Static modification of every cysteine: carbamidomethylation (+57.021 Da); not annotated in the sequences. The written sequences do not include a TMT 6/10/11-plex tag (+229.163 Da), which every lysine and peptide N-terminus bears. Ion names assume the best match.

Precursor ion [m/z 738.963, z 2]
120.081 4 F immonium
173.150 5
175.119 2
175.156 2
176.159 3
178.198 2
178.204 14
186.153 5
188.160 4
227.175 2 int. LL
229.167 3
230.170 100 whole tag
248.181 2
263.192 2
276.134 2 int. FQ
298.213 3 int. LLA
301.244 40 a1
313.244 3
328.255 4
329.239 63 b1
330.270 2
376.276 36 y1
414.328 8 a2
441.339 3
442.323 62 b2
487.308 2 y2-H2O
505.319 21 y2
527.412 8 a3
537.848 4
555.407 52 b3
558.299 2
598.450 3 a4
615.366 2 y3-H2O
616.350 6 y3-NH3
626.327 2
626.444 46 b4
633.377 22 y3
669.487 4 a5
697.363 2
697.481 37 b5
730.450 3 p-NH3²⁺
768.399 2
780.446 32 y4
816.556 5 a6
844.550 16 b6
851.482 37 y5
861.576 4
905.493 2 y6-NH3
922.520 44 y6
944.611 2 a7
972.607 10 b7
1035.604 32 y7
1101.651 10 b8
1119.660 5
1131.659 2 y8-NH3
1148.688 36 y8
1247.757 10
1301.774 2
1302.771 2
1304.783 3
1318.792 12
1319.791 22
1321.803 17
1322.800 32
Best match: VLLAAFQEK
Certainty: 99%
Mods: only the fixed ones
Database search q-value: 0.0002
Protein match: Protein mono-ADP-ribosyltransferase PARP9 (Parp9, Q8CAS9)
Location: 685-693
Observed mass: 1475.911 Da

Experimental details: The sample under study is from Mus musculus. Protease used: trypsin. Instrument: Orbitrap Fusion Lumos; fragmentation: HCD.